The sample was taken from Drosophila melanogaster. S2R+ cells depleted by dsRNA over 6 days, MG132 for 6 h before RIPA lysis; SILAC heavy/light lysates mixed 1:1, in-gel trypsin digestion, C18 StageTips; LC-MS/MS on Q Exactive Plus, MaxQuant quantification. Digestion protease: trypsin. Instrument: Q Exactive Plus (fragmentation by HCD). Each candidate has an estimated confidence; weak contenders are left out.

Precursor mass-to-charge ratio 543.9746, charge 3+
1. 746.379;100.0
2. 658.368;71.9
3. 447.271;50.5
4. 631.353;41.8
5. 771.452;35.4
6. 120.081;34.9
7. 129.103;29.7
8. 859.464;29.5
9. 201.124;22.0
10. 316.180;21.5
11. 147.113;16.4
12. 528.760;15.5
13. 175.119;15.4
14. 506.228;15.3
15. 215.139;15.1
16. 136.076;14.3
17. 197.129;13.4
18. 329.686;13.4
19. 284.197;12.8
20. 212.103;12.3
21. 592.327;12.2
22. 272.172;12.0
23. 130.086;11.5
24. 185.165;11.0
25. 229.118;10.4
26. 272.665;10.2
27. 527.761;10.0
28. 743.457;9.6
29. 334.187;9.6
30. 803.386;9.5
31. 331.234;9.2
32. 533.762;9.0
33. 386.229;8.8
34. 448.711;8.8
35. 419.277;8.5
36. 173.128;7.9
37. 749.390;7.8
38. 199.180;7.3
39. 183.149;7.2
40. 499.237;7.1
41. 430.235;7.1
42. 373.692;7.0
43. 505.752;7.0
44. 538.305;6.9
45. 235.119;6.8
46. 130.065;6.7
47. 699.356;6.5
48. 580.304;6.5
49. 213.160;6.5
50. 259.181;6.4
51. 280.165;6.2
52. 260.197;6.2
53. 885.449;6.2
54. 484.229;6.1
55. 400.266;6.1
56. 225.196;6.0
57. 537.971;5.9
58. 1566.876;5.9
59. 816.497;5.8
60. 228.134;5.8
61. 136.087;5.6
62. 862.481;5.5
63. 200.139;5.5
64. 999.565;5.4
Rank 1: [Delta:H(2)C(2)]-HGLIPNLLDSGSKPR, favoured
Fragment assignments:
746.38	y7+
658.37	b6+
447.27	b4+
631.35	y6+
771.45	b7+
859.46	y8+
201.12	internal-LD-CO
316.18	y6++
175.12	y1+
329.69	b6++
284.20	internal-GLI
212.10	internal-PN
592.33	y11++
272.17	y2+
229.12	internal-LD
272.67	b5++
743.46	a7+
334.19	b3+
386.23	b7++
419.28	a4+
430.24	y8++
373.69	y7++
538.31	precursor-H2O+++ M+1
400.27	y3+
537.97	precursor-H2O+++
228.13	internal-NL
136.09	a1+
200.14	internal-NL-CO
999.57	b9+